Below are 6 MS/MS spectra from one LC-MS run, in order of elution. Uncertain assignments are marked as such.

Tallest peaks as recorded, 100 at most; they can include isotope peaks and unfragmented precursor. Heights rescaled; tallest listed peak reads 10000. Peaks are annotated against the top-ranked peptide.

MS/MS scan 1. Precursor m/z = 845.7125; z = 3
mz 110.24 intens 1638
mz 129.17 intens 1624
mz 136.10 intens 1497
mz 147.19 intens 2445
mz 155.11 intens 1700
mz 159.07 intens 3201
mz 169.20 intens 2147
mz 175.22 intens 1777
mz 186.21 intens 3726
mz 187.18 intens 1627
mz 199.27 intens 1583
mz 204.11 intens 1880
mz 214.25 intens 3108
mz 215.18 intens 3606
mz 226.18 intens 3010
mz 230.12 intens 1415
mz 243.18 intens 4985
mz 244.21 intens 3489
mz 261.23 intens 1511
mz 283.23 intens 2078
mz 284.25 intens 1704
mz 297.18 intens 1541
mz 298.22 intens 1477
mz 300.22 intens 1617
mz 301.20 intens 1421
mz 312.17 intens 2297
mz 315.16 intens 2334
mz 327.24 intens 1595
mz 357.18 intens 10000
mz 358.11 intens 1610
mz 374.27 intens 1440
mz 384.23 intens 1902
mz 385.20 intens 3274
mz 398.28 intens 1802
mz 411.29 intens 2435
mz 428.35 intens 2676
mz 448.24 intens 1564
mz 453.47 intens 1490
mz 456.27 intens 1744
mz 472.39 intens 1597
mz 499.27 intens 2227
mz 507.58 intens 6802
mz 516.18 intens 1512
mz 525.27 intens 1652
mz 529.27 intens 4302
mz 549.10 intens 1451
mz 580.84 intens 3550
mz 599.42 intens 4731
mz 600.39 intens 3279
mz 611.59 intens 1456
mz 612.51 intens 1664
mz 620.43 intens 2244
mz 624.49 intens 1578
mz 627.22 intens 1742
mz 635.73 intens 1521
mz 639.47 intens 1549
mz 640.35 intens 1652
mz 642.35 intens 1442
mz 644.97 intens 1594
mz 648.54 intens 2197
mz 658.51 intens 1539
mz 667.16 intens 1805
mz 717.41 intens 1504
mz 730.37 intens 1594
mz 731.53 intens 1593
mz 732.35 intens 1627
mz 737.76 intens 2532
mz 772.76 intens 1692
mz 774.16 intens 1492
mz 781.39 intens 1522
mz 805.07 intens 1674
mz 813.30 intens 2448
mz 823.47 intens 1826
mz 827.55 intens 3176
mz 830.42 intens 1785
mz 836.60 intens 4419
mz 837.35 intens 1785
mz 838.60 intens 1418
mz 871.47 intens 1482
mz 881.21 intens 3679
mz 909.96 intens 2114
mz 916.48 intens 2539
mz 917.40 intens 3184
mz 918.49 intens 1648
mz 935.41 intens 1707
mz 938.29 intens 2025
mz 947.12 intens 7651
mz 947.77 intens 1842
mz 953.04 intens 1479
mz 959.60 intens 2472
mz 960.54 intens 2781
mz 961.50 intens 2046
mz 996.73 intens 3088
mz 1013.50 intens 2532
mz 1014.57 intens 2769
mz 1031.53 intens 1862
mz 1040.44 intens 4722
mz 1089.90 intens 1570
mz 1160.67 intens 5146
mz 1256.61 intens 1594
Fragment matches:
110.24: immonium H
136.10: immonium Y
147.19: y1
215.18: a2
243.18: b2
357.18: b3
358.11: b3+i
398.28: y3
456.27: b4
499.27: y4
525.27: b5-18
612.51: y5
642.35: b6
935.41: y8
947.12: y17^2
996.73: y18^2
1040.44: y19^2
1256.61: y11
Best match: LENVSVGC[Carbamidomethyl]C[Carbamidomethyl]GMAGTYGHELTNHK selected as M+1 - 0.99

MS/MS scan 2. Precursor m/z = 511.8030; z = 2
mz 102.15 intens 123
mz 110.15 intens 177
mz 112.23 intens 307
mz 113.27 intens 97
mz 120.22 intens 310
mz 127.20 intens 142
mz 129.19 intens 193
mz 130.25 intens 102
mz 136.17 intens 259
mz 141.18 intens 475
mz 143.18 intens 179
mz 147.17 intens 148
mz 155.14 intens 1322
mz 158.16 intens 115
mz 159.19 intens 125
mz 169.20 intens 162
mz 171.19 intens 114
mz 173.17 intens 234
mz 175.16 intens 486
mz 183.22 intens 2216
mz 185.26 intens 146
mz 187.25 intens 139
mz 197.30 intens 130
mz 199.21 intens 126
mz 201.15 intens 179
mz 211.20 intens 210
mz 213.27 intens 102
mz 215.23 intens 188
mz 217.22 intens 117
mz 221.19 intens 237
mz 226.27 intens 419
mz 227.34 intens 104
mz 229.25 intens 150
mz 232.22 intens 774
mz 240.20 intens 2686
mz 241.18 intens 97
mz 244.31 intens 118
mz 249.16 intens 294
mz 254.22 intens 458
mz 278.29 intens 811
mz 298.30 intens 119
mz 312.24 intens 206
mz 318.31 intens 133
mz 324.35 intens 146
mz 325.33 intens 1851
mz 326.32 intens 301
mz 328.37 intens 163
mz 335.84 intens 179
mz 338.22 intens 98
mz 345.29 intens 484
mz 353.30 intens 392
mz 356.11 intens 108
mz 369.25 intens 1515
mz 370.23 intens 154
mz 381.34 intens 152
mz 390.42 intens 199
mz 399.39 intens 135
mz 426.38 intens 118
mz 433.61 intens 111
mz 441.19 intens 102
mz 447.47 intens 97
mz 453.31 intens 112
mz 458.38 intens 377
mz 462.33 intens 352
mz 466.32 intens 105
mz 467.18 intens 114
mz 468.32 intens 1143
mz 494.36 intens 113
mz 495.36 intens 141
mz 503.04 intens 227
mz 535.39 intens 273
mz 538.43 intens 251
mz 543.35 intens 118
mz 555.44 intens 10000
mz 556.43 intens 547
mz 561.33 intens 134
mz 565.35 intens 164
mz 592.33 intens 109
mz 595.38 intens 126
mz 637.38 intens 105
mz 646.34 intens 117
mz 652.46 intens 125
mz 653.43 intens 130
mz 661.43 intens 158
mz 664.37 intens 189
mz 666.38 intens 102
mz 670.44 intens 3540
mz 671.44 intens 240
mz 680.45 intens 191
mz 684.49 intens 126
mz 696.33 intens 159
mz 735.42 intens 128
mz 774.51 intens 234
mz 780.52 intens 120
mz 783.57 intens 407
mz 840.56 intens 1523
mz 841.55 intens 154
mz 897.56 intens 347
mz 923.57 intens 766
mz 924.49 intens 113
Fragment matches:
155.14: a2
175.16: y1
183.22: b2
232.22: y2
240.20: b3
278.29: y5^2
325.33: a4
345.29: y3
353.30: b4
458.38: y4
468.32: b5
503.04: precursor-18^2
538.43: y5-17
555.44: y5
556.43: y5+i
670.44: y6
671.44: y6+i
774.51: b8-17
783.57: y7
840.56: y8
841.55: y8+i
897.56: y9
Best match: [Delta:H(2)C(2)]-VGGIDPLIGR - 0.80

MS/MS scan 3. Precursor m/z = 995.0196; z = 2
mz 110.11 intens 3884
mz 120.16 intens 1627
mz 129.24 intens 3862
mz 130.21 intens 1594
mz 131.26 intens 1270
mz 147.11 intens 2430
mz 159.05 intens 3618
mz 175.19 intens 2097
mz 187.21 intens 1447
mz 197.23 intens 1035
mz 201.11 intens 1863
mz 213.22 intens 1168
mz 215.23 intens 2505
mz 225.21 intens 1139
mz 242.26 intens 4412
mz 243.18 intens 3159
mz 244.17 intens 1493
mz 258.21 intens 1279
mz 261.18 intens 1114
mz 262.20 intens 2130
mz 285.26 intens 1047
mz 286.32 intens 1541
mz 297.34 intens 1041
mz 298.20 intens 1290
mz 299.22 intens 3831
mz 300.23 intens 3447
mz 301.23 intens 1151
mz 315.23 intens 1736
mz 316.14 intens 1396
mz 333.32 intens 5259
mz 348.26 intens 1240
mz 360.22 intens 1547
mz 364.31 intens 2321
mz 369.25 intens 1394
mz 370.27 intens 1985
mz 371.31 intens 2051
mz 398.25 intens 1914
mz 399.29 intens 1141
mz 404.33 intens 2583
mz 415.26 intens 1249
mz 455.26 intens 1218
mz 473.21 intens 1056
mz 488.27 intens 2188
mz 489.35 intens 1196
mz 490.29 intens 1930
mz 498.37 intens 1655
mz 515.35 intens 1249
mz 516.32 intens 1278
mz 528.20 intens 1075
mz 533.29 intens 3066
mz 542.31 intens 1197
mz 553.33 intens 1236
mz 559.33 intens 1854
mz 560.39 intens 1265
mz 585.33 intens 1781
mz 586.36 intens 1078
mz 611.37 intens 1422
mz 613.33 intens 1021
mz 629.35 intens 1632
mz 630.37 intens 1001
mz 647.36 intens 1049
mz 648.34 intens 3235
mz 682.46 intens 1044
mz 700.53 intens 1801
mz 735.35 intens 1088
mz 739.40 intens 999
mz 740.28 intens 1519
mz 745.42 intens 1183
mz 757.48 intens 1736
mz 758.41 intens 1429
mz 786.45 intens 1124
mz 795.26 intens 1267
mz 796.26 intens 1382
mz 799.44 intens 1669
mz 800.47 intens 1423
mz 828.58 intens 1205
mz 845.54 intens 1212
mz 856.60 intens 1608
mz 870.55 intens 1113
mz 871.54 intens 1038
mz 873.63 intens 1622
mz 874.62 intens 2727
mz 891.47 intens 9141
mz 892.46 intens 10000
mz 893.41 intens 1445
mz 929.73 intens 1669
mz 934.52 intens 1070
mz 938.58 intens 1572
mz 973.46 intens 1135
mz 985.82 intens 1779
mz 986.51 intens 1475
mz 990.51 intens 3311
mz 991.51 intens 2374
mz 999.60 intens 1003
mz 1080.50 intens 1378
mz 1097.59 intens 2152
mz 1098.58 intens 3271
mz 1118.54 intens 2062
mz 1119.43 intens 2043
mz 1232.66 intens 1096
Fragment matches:
120.16: immonium F
129.24: y1-18
147.11: y1
159.05: immonium W
225.21: b2-17
242.26: b2
299.22: b3
315.23: y2-18
333.32: y2
370.27: a4
398.25: b4
404.33: y3
516.32: y4-17
533.29: y4
611.37: b6-17
648.34: y5
739.40: b7-18
757.48: b7
795.26: y6
870.55: b8
874.62: y15^2
892.46: y7
893.41: y7+i
938.58: y16^2
991.51: y8
1097.59: b10
1232.66: y10
Best match: IQGVETELKVPFN[Deamidated]EAWK - 0.80

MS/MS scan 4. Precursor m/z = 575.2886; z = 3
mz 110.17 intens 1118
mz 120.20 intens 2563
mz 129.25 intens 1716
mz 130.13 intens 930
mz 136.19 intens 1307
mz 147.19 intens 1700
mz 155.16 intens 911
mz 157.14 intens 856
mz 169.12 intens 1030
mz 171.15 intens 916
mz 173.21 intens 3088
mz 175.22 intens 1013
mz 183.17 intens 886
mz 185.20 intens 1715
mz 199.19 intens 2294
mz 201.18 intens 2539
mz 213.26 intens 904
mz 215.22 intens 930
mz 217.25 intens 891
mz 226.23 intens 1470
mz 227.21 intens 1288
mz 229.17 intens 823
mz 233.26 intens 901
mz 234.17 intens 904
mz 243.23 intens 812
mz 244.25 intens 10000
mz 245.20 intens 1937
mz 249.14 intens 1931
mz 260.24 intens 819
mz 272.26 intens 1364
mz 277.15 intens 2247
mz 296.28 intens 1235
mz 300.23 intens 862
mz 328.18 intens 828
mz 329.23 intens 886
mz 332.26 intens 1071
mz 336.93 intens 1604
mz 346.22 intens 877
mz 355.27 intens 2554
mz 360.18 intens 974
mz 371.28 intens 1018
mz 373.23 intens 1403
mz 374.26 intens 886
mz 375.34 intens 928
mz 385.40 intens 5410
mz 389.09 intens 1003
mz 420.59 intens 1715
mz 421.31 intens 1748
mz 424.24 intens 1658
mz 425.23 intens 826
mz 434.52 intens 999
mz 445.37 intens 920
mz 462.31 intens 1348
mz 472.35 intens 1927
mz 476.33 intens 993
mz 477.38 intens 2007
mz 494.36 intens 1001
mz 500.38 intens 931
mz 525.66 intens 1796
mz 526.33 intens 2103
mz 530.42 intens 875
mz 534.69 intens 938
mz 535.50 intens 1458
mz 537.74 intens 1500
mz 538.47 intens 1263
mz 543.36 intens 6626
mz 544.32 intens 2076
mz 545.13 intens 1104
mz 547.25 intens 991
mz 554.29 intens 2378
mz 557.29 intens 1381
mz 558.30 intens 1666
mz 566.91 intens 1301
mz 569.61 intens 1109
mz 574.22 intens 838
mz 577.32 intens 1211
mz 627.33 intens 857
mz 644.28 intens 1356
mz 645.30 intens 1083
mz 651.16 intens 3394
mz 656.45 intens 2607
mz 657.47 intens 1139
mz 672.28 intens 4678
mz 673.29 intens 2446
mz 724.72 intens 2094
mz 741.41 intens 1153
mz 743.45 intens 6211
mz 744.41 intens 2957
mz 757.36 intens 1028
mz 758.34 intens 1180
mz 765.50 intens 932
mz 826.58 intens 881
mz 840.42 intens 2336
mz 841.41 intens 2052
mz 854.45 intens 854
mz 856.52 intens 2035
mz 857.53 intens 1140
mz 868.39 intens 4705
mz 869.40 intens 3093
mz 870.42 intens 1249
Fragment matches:
120.20: immonium F
147.19: y1
226.23: y2-18
244.25: y2
249.14: a2
277.15: b2
355.27: y3-18
373.23: y3
385.40: b6^2
424.24: b3
472.35: y4
543.36: y5
544.32: y5+i
651.16: y12^2
656.45: y6
657.47: y6+i
672.28: b5
673.29: b5+i
743.45: y7
744.41: y7+i
856.52: y8
857.53: y8+i
868.39: b7
869.40: b7+i
Best match: M[Oxidation]EFPEPVISIAVEPK, carrying a sodium ion in place of a proton (+21.982 Da) at an undetermined site - 0.90

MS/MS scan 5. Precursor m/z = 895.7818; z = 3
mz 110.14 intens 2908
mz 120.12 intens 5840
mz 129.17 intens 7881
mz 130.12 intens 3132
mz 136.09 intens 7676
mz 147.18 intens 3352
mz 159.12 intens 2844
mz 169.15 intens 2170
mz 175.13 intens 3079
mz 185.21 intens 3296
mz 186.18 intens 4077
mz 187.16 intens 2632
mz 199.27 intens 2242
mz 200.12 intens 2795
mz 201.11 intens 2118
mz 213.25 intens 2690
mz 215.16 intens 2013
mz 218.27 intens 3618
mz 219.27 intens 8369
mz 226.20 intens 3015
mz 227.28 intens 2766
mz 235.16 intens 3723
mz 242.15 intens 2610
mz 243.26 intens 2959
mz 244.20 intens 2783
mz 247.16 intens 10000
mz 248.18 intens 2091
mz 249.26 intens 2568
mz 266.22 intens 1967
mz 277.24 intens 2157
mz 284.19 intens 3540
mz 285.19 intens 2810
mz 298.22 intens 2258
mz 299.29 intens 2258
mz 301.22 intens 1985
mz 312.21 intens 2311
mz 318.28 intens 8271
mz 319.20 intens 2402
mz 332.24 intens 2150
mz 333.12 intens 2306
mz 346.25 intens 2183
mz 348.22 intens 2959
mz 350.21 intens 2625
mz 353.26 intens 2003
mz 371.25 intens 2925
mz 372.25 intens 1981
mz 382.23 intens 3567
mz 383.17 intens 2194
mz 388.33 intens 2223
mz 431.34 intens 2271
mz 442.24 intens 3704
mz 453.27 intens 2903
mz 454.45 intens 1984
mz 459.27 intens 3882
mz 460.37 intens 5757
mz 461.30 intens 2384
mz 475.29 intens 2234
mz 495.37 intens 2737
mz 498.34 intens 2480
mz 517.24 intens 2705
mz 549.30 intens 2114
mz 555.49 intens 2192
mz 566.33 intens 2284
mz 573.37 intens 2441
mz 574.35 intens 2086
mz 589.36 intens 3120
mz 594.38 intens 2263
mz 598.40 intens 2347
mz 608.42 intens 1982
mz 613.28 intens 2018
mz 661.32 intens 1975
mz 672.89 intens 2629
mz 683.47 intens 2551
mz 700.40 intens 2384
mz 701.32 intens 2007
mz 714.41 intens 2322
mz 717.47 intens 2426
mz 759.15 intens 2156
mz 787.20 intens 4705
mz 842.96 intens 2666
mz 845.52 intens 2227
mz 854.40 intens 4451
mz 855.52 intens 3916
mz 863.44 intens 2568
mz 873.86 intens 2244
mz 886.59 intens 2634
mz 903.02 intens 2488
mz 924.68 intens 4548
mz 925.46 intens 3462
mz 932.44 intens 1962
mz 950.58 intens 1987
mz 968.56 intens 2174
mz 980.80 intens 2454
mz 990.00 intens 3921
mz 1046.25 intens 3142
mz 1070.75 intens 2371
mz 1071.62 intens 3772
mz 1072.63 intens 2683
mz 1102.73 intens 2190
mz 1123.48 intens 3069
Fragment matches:
110.14: immonium H
120.12: immonium F
129.17: y1-18
136.09: immonium Y
147.18: y1
218.27: y2
219.27: a2
247.16: b2
318.28: b3
371.25: y4-17
388.33: y4
453.27: a4
475.29: y5
589.36: y6
594.38: b5
700.40: y7-17
717.47: y7
787.20: y15^2
854.40: y8
924.68: y17^2
950.58: y9-17
968.56: a8
Best match: VFAYLLEC[Carbamidomethyl]DGATFTQIHQNSGIAK selected as M+2 - 0.90

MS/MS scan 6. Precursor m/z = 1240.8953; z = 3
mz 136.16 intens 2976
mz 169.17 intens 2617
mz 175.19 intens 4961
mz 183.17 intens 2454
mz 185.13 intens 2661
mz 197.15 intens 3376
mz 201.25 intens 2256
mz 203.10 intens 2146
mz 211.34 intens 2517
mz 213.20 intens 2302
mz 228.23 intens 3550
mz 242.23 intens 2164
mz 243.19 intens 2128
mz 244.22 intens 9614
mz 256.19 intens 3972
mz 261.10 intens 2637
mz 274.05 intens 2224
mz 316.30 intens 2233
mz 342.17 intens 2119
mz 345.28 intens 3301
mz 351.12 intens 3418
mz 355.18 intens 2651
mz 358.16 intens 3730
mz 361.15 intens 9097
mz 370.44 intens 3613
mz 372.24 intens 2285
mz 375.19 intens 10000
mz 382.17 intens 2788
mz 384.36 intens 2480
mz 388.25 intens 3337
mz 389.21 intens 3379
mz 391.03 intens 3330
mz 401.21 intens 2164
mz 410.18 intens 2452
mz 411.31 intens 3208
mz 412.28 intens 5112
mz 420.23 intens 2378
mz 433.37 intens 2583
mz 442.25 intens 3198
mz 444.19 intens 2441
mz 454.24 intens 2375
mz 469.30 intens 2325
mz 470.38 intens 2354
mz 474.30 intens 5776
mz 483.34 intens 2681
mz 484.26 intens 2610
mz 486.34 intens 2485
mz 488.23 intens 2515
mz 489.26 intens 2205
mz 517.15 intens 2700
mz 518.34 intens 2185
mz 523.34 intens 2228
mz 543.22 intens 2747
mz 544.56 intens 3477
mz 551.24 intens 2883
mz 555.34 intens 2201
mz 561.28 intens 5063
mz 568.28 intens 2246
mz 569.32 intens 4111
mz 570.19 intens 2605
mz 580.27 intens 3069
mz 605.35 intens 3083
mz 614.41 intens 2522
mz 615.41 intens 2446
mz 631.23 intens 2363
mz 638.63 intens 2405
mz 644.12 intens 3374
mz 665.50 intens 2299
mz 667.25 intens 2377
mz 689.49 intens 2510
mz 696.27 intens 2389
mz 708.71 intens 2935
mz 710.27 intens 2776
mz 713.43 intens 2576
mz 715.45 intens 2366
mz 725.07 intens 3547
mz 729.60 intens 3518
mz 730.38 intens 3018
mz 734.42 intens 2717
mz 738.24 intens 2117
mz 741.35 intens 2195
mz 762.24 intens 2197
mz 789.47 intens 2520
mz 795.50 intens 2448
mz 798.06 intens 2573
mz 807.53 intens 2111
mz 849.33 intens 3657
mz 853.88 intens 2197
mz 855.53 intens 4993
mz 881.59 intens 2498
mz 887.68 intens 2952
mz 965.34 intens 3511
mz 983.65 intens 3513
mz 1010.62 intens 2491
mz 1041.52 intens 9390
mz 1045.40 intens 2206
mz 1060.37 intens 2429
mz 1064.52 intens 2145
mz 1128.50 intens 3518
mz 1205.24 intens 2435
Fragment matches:
136.16: immonium Y
175.19: y1
244.22: b2
358.16: b3-17
361.15: y3
375.19: b3
474.30: y4
483.34: y9^2
561.28: y5
965.34: y9
1041.52: b9
1128.50: y10
Best match: DQMVGPWQVPVADC[Carbamidomethyl]AVTTASLDSYYGEAM[Oxidation]SIGER selected as M+1 - 0.90

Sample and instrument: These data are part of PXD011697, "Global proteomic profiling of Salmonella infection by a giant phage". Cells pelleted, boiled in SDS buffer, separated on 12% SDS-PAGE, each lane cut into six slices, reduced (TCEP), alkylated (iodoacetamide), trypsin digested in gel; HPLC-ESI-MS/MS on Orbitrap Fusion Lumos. Sample details: organism: Salmonella enterica serovar Typhimurium; material: cells; medium: M9CA medium with glucose. The digesting enzyme was trypsin. Instrument for these spectra: Orbitrap Fusion Lumos. Fragment m/z values are accurate only to about 0.5.